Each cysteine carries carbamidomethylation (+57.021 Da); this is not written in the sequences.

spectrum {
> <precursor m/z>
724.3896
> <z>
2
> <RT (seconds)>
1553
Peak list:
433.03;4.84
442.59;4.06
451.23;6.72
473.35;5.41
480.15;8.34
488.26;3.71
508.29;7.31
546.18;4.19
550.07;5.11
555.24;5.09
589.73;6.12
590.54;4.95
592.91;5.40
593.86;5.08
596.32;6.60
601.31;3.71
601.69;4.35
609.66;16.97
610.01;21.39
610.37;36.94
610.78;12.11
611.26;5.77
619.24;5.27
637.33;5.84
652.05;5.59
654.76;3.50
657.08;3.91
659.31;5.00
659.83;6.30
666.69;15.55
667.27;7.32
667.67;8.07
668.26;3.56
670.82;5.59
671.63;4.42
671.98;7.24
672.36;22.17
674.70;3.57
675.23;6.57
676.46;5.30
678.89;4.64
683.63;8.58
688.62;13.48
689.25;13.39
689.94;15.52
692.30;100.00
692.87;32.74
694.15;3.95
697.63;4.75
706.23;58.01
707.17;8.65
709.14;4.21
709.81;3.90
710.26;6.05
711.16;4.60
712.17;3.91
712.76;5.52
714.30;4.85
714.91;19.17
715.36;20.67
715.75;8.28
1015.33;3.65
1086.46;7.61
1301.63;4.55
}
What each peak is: [(546.18, "y5"), (675.23, "b6"), (1086.46, "b10"), (1301.63, "b12"), (715.36, "p-18^2")]
Rank 1: M(ox)RQATAQVLASQK (prob. 90%)
Mods: oxidation on M1; Elemental formula: C59H106N20O20S; Precursor error: +2.3 ppm; Measured neutral mass: 1446.765 Da; Residues whose order the peaks leave open: M1-A6, Q7-V8, L9-A10, S11-Q12

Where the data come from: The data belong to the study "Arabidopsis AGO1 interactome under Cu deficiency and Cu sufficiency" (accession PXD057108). Taxon: Arabidopsis thaliana. Conditions of this sample: strain: Col-0; material: seedlings; time: 12 days growth; extract: Strep-Tactin affinity purification of TST-AGO1 complexes. The proteins had been digested by trypsin. MS instrument: Orbitrap Fusion | fragmentation: CID. MS2 resolution: low (0.5 m/z tolerance).